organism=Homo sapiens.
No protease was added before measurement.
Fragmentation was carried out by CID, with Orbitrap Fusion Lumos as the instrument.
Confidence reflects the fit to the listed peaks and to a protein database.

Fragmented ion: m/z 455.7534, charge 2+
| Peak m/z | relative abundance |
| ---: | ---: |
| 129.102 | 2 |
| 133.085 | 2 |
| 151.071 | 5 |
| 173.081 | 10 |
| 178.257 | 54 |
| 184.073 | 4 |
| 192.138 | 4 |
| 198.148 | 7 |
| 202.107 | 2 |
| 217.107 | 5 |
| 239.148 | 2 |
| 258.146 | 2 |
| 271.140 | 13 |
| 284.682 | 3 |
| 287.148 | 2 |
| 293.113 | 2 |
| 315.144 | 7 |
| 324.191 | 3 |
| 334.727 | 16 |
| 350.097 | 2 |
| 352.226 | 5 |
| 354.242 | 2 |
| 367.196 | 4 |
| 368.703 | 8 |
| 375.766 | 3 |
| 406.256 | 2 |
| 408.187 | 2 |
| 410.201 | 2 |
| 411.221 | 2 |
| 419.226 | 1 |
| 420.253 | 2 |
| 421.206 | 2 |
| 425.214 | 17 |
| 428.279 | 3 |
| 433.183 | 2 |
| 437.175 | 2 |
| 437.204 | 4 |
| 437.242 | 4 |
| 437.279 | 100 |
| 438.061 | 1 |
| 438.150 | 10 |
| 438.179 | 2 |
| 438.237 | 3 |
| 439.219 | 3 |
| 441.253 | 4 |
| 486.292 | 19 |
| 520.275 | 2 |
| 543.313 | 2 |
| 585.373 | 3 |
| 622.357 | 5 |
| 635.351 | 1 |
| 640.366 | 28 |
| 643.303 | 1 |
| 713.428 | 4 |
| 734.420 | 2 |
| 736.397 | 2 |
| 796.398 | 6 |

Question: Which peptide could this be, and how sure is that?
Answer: GVNPGPIVGT
ID confidence: 0.99

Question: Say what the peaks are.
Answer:
m/z 129.102: a2
m/z 258.146: y3-H2O
m/z 271.140: b3
m/z 408.187: b5-NH3
m/z 425.214: b5
m/z 486.292: y5
m/z 543.313: y6
m/z 622.357: y7-H2O
m/z 635.351: b7
m/z 640.366: y7
m/z 734.420: b8
m/z 736.397: y8-H2O

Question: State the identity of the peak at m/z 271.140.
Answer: Assignment for m/z 271.140: b3, i.e. the first 3 residues (GVN), charge 1+.